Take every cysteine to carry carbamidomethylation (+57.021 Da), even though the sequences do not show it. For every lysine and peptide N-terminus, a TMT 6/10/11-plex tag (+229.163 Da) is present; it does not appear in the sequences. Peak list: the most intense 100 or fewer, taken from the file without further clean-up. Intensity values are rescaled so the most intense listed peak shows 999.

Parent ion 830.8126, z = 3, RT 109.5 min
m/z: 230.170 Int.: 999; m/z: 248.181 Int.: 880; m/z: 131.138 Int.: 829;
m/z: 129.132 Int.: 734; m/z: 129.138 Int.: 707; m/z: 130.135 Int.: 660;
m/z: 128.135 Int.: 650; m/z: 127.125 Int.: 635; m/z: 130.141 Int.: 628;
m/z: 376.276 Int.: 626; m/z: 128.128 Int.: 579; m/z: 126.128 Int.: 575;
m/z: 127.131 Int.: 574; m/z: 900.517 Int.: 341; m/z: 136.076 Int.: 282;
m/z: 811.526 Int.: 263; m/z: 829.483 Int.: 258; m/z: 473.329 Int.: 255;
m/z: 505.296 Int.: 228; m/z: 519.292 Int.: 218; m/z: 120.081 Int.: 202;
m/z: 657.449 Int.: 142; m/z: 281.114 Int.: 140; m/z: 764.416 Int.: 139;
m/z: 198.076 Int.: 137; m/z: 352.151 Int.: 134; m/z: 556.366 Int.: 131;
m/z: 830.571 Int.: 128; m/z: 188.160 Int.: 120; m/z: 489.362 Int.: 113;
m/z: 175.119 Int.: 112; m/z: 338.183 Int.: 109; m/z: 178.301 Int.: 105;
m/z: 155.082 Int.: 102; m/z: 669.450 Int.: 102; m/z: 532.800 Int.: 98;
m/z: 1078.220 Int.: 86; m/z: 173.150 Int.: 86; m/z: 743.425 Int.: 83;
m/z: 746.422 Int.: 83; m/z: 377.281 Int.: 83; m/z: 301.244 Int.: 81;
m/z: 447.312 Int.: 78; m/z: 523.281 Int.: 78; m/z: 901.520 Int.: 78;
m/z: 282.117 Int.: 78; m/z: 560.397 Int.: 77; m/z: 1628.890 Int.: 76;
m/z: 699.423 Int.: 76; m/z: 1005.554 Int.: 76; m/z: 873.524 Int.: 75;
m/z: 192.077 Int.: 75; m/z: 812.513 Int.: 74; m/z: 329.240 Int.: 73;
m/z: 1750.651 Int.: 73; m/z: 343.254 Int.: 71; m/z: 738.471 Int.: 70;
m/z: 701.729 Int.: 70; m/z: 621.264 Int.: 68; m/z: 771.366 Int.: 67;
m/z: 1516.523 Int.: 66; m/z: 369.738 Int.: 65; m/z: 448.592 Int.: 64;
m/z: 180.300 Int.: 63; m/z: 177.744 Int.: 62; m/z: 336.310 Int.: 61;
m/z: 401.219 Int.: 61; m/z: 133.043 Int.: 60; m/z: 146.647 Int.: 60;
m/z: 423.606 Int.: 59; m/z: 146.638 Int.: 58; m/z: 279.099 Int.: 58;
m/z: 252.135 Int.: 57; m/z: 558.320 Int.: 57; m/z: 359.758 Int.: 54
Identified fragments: tag reporter (126.128); tag reporter (127.125); tag reporter (127.131); tag reporter (128.128); tag reporter (128.135); tag reporter (129.132); tag reporter (129.138); tag reporter (130.135); tag reporter (130.141); tag reporter (131.138); imm C(cam) (133.043); whole tag (230.170); int PGP (252.135); a1 (301.244); b1 (329.240); y1 (376.276); y1 isotope (377.281); y2 (489.362); b7²⁺ (519.292); b3 (556.366); y3 (560.397); y4 (657.449); b4 (669.450); y6 (811.526); b6 (900.517); b6 isotope (901.520)
Suggested sequence: VINICAHVLDDVTPGPAIK, 99%
Modified residues: only the fixed ones; Mass error: +3.1 ppm; Explained intensity: 64%; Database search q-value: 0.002; From protein: Huntingtin (Htt, P42859); Precursor neutral mass: 2489.416 Da; Residues the ladder does not order: I2-N3, C5-A6, V8-T13, P14-G15

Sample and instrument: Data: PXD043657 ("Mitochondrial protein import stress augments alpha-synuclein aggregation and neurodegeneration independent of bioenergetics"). The sample derives from Mus musculus. Sample details: material: spinal cord, Triton X-100 insoluble fraction; extract: 0.5% Triton X-100 insoluble fraction. Proteins were subjected to digestion with trypsin. Source instrument: Orbitrap Fusion Lumos.